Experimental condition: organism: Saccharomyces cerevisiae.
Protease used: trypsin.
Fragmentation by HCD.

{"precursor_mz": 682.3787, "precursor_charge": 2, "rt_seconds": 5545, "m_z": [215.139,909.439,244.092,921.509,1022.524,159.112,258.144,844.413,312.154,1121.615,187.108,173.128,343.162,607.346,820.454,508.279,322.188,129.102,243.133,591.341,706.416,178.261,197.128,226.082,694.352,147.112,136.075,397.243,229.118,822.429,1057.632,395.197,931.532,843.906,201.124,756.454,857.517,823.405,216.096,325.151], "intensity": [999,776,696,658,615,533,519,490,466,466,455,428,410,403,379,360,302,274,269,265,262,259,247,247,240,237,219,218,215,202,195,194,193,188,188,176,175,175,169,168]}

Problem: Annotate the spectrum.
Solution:
147.112  y1 +K
395.197  y3 +M[+15.9949]T
508.279  y4 +L
607.346  y5 +V
706.416  y6 +V
820.454  y7 +N
921.509  y8 +T
1121.615  y10 +SL
243.133  b2 +EI
129.102  y1-H2O
312.154  b3-H2O
215.139  a2

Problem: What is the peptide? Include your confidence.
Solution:
1) EISLTNVVLM[+15.9949]TK, 0.99

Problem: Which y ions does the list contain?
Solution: y1, y3, y4, y5, y6, y7, y8 and y10.